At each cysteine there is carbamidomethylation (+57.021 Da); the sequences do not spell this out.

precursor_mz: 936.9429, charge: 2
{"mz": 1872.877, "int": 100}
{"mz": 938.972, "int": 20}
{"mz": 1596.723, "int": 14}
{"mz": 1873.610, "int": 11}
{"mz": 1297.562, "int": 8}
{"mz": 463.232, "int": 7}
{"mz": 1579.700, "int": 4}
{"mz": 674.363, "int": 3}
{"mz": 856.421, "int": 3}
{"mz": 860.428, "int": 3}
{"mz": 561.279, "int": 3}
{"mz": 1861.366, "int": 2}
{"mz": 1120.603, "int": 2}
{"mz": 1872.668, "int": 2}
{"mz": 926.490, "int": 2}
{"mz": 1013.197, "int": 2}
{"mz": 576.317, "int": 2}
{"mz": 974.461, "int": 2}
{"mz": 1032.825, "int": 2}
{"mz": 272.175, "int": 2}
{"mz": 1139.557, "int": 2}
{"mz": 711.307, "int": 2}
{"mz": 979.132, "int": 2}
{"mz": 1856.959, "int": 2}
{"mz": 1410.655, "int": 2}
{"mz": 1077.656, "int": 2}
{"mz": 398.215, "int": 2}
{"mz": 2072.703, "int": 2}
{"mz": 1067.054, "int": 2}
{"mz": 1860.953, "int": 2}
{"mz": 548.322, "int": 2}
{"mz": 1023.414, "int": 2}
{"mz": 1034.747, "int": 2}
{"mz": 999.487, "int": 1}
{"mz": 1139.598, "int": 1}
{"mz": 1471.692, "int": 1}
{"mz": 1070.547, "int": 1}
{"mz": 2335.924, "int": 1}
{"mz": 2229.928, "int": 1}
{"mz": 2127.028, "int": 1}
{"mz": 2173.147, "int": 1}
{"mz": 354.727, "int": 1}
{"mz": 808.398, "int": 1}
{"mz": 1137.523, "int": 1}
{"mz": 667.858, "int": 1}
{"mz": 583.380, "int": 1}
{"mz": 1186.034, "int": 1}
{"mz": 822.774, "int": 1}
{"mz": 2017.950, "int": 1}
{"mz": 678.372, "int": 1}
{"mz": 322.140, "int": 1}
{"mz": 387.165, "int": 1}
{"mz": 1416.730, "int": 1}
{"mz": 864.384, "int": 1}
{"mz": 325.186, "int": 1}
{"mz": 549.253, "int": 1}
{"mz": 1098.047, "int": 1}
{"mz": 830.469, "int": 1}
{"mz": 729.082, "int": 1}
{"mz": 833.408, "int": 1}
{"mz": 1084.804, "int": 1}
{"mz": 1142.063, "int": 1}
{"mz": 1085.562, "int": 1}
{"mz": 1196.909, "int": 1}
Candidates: {"YLWLCYNGEIYNHK": "99%"}
Molecular formula: C88H121N21O23S
Matched intensity: 59%
Cleavages seen: 9 of 13
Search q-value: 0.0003
Measured neutral mass: 1871.871 Da
Residues the ladder does not order: Y1-L2, G8-E9, N12-K14
Matched peaks: 398.215 is y3 | 463.232 is b3 | 548.322 is a4 | 561.279 is y4 | 576.317 is b4 | 674.363 is y5 | 860.428 is y7 | 974.461 is y8 | 1137.523 is y9 | 1297.562 is y10 | 1410.655 is y11 | 1579.700 is y12-NH3 | 1596.723 is y12 | 1872.877 is parent

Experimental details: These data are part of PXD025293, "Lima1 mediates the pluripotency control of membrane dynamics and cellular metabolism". Sample species: Mus musculus. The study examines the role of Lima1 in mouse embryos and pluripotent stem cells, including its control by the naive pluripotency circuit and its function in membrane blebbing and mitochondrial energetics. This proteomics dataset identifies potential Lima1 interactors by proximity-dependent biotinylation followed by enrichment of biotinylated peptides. Sample conditions: treatment: proximity-dependent biotinylation of Lima1 interactors; extract: anti-biotin antibody enrichment of biotinylated peptides. Proteins were digested with trypsin. What were the spectra measured on? timsTOF Pro. Where isotope peaks gave a fragment's charge, it was converted to its singly charged m/z.